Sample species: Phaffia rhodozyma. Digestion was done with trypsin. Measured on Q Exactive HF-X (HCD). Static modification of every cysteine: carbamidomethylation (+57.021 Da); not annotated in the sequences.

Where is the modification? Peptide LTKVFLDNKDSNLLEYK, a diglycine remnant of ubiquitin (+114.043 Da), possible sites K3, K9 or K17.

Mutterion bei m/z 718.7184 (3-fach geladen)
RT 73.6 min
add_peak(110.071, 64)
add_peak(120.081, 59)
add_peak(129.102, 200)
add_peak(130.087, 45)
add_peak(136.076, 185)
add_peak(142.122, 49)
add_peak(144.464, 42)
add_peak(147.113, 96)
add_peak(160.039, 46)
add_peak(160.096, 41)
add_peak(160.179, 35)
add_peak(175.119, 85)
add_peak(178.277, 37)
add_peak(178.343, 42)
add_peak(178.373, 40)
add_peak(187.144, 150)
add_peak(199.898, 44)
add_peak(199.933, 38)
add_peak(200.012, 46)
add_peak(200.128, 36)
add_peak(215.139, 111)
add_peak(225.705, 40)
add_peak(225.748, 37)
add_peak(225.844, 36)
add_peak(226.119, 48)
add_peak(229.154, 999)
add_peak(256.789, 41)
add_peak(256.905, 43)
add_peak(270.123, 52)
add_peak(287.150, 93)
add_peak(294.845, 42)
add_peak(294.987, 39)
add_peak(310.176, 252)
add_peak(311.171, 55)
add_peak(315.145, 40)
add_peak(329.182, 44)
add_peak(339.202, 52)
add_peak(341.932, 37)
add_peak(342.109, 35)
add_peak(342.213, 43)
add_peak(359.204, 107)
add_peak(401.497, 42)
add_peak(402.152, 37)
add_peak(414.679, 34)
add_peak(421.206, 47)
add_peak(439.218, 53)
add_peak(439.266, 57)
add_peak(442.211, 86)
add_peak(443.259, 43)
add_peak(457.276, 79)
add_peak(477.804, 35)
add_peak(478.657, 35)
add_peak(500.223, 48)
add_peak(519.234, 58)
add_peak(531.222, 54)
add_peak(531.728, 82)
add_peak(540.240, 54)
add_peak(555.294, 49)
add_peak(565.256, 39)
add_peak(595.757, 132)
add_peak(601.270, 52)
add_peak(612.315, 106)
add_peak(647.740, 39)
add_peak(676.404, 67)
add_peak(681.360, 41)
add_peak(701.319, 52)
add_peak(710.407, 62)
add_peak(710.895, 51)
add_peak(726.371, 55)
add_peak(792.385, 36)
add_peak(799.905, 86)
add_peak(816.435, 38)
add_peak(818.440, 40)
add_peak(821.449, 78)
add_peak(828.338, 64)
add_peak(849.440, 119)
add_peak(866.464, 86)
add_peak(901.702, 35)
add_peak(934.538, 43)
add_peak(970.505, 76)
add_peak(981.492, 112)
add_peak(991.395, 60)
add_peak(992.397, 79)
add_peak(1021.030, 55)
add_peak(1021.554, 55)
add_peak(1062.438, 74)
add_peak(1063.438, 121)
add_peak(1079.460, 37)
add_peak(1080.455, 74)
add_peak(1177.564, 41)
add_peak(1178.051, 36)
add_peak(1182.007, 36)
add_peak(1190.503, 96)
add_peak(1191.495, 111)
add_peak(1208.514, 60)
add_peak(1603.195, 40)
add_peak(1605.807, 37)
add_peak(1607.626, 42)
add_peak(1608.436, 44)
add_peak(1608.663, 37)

It is on K3, making the peptide LTK[GG]VFLDNKDSNLLEYK. For b3 at 457.276, y12++ at 726.371 and y13++ at 799.905, K3 gives a match and placement on K9 gives none. Ion evidence (y2 at 310.176, y14++ at 849.440 and y8 at 981.492) fits K3, not K17.

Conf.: confident
Peak labels: 120.081 immonium F, 129.102 y1-H2O, 130.087 y1-NH3, 136.076 immonium Y, 147.113 y1, 187.144 a2, 215.139 b2, 310.176 y2, 421.206 y3-H2O, 439.218 y3, 439.266 b3-H2O, 443.259 TK[GG]V internal, 457.276 b3, 555.294 y9++, 612.315 y10++, 726.371 y12++, 799.905 y13++, 849.440 y14++, 866.464 y7, 970.505 y15++, 981.492 y8, 1021.030 y16++